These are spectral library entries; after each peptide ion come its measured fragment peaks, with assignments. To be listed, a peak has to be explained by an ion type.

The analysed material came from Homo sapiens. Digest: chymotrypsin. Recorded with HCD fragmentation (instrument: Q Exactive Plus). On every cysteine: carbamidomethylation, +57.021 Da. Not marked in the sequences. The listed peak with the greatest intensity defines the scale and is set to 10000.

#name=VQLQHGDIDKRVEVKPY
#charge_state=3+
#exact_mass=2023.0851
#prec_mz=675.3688
#Mass RelativeIntensity Annotation
1518.8043 253 b13
1018.5950 356 y8
1006.4940 2971 b9
898.9858 2096 y15++
891.4597 323 b8
873.4843 3916 b15++
864.9803 465 b15-NH3++
842.9428 597 y14++ isotope
842.4466 436 y14++
833.9289 894 y14-NH3++
833.4393 393 y14-H2O++
809.4393 667 b14++
778.4097 2649 y13++
769.9067 259 y13-NH3++
751.3955 232 b13-NH3++
709.8847 1110 y12++
669.6990 579 p-NH3+++
669.3640 351 p-H2O+++
646.3335 418 b6-NH3
623.8584 443 y10++
615.3464 589 y10-NH3++
606.3363 635 b5
599.6594 882 y15+++
578.3395 347 a5
513.3138 215 int IDKR
509.8053 5938 y8++
501.2901 230 y8-NH3++
469.2746 237 b4
407.2301 567 y3
379.2080 272 int LQH
370.2081 219 int QLQ
341.2181 1165 b3
279.1335 10000 y2
242.1496 409 int QL
228.1339 4180 b2
226.1554 279 int KP
211.1071 884 b2-NH3
200.1398 283 a2
182.0814 573 y1
136.0756 879 Y immonium
110.0714 841 H immonium
101.0712 320 Q immonium
Match confidence: near certain, 99%

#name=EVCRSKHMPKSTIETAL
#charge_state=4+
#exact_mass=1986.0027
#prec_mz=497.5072
#Mass RelativeIntensity Annotation
1028.4772 1040 b8
884.4244 631 b15-NH3++
842.4109 715 b14++
777.8830 788 b13++
760.3760 1199 b6
712.3546 951 b12-H2O++
656.3615 765 int PKSTIE
627.3096 573 b10++
595.6275 751 b15+++
586.9615 659 y15+++
514.7416 2214 b8++
505.7332 729 b8-H2O++
493.0090 813 p-H2O++++
449.2175 632 b7++
440.2153 1481 b7-H2O++
229.1179 591 b2
203.1384 1405 y2
201.1230 1602 a2
132.1019 10000 y1
110.0715 2732 H immonium
102.0552 3621 a1
Match confidence: near certain, 99%

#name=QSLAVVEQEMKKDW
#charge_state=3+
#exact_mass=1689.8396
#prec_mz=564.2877
#Mass RelativeIntensity Annotation
1093.5074 3424 y8
964.4470 2260 y7
947.4271 2528 y7-NH3
836.3867 2583 y6
727.3940 2620 b7
707.3536 3102 y5
681.8381 4868 y11++
646.3167 4103 y10++
596.7873 7732 y9++
580.3417 2759 b6-H2O
576.3109 2605 y4
558.2826 5982 p-H2O+++
547.2507 4197 y8++
538.2441 2864 y8-H2O++
481.2808 5480 b5-H2O
474.2183 3173 y7-NH3++
473.7235 2012 y7-H2O++
448.2196 2445 y3
383.1920 4992 b4-NH3
382.2082 3284 b4-H2O
320.1239 3126 y2
312.1552 10000 b3-NH3
311.1718 1842 b3-H2O
216.0981 2562 b2
205.0975 3557 y1
199.0711 2016 b2-NH3
198.0873 2519 b2-H2O
159.0916 7881 W immonium
104.0531 2361 M immonium
102.0553 5717 E immonium
101.0714 3838 a1
Match confidence: near certain, 99%

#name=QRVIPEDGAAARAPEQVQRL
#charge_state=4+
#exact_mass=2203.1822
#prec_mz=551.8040
#Mass RelativeIntensity Annotation
966.4957 244 b9
940.5273 469 y8
895.4600 1307 b8
877.4463 224 b8-H2O
869.4786 671 y7
854.4427 686 y16++
845.9299 376 y16-NH3++
845.4395 575 b16++
838.4402 1033 b7
836.4262 356 b16-H2O++
805.9160 1779 y15++
796.9106 1376 y15-H2O++
781.9020 279 b15++ isotope
781.4056 232 b15++
741.3939 5786 y14++
732.3876 723 y14-H2O++
723.4147 1497 b6
695.4174 386 a6
683.8810 5889 y13++
655.3698 2302 y12++
643.3900 809 y5
626.3600 199 y5-NH3
619.8522 9971 y11++
611.3410 487 y11-NH3++
610.8477 237 y11-H2O++
584.3335 3708 y10++
575.8239 269 y10-NH3++
569.9658 1116 y16+++
563.9596 1144 b16+++
548.8123 508 y9++
540.3052 210 y9-NH3++
515.3304 1003 y4
497.3197 10000 b4
480.2936 1033 b4-NH3
479.3093 423 b4-H2O
469.3245 2189 a4
448.2365 930 b8++
439.2297 207 b8-H2O++
419.7234 229 b7++
416.2610 752 y3
399.2349 222 y3-NH3
399.1507 986 int PEDG
384.2347 2040 b3
370.2197 201 int AAAR
367.2095 252 b3-NH3
362.2109 278 b6++
356.2388 587 a3
342.1289 2233 int PED
324.1192 242 int PED-H2O
299.1820 209 int AAR
297.6895 1273 b5++
285.1664 1057 b2
268.1410 504 b2-NH3
249.1636 345 b4++
244.0932 331 int DGA
227.1027 1895 int PE
199.1079 1187 int PE-CO
173.0558 626 int DG
145.0607 215 int DG-CO
143.0815 225 int AA
132.1023 196 y1
129.0658 472 int GA
115.0869 310 int AA-CO
101.0714 863 a1
Match confidence: near certain, 99%